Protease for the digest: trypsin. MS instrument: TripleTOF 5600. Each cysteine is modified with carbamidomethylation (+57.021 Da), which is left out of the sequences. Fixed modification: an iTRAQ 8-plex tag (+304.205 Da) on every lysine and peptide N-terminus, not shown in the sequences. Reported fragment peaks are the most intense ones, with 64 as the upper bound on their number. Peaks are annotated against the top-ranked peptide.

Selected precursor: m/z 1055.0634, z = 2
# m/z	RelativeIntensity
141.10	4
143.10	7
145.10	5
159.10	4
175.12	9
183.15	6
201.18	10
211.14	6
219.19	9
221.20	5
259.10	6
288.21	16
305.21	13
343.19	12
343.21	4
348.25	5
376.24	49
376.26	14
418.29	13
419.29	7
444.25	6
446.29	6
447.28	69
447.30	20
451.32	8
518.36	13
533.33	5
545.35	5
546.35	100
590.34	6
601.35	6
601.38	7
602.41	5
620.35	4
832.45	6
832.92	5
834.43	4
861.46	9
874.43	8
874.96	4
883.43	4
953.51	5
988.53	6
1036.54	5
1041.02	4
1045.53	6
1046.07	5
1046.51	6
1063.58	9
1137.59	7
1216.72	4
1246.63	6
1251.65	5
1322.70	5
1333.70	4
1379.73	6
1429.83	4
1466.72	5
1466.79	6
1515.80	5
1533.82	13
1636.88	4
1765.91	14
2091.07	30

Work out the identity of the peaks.
175.12 -> y1 +R, 288.21 -> y2 +L, 1063.58 -> y9, 1251.65 -> y11 +ST, 1322.70 -> y12 +A, 1466.72 -> y14 +SG, 376.24 -> b1 +A, 447.28 -> b2 +A, 546.35 -> b3 +V, 1379.73 -> b12, 988.53 -> y8-H2O, 348.25 -> a1, 419.29 -> a2, 518.36 -> a3, 1046.07 -> prec-H2O++, 305.21 -> intact tag

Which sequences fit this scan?
AAVPSGASTGIYEALELR (confidence 99%)

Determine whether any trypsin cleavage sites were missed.
Missed sites: 0.

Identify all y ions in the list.
y1, y2, y9, y11, y12 and y14.

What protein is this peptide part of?
phosphopyruvate hydratase (Ahy_B06g082926, A0A444YP26), residues 35 to 52; it is shared, with other genes numbering 1.